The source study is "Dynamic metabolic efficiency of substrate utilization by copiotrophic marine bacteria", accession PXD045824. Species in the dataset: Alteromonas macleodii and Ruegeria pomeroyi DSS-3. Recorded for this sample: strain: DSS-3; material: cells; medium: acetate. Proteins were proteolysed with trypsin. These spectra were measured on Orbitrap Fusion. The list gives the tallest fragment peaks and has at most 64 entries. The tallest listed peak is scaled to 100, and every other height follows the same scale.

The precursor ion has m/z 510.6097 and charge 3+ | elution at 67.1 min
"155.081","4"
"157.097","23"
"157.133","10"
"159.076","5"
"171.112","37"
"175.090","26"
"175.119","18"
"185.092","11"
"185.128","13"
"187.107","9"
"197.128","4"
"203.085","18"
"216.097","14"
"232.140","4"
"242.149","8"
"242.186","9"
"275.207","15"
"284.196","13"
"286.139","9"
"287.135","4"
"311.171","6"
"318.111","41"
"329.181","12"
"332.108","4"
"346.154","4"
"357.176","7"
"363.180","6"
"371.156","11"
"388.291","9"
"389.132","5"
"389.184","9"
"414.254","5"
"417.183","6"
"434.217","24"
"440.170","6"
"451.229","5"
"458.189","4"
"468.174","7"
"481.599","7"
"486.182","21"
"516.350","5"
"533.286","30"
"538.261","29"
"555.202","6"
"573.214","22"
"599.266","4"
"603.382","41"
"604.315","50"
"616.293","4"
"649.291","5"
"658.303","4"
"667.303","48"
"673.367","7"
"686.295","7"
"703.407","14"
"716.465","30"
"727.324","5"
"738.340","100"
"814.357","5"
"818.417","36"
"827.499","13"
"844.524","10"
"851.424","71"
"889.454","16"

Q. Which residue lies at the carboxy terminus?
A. Lysine [K].

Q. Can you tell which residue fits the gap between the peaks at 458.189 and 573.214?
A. They sit 115.025 apart, and that matches aspartate (D) (residue mass 115.027).

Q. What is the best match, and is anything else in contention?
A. SPGTDDLQISQLKK - 99%

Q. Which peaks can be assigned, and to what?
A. 157.097 [a(2)], 185.092 [b(2)], 275.207 [y(2)], 311.171 [internal-QIS-18], 329.181 [internal-QIS], 332.108 [internal-TDD], 357.176 [internal-DLQ], 371.156 [internal-PGTD], 388.291 [y(3)], 389.132 [internal-GTDD], 414.254 [y(7)-17^2+], 458.189 [b(5)], 481.599 [y(13)^3+], 486.182 [internal-PGTDD], 516.350 [y(4)], 555.202 [b(6)-18], 573.214 [b(6)], 599.266 [internal-PGTDDL], 603.382 [y(5)], 658.303 [a(7)], 673.367 [y(12)^2+], 686.295 [b(7)], 716.465 [y(6)], 814.357 [b(8)], 827.499 [y(7)-17], 844.524 [y(7)]
Looks chimeric with: AVIAESFER (2+, m/z 511.27): 171.112 [b(2)], 175.119 [y(1)], 284.196 [b(3)], 451.229 [y(3)], 538.261 [y(4)], 667.303 [y(5)], 738.340 [y(6)], 851.424 [y(7)]